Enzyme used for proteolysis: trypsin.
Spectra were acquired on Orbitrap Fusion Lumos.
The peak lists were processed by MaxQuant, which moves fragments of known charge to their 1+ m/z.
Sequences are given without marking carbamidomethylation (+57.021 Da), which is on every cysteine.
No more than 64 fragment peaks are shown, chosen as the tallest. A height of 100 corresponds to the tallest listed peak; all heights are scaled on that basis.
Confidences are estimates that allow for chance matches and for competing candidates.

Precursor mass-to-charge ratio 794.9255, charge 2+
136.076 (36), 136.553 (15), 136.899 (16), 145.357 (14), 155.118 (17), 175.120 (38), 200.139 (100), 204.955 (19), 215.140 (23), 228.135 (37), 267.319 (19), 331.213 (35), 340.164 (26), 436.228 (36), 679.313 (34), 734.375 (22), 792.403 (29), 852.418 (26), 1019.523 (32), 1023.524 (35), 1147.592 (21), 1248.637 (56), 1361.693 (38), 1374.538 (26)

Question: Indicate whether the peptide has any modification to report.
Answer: Negative.

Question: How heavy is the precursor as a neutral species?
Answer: First m/z − 1.00728, then × 2: 1587.836 Da.

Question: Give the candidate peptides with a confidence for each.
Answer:
* NIITQNLLQDFNR: 0.99

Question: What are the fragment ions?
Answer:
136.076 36 unknown
136.553 15 unknown
136.899 16 unknown
145.357 14 unknown
155.118 17 unknown
175.120 38 y1
200.139 100 a2
204.955 19 unknown
215.140 23 internal IT
228.135 37 b2
267.319 19 unknown
331.213 35 unknown
340.164 26 unknown
436.228 36 y3
679.313 34 y5
734.375 22 unknown
792.403 29 y6
852.418 26 unknown
1019.523 32 y8
1023.524 35 unknown
1147.592 21 y9
1248.637 56 y10
1361.693 38 unknown
1374.538 26 unknown

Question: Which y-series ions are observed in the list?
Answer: y1, y3, y5, y6, y8, y9 and y10.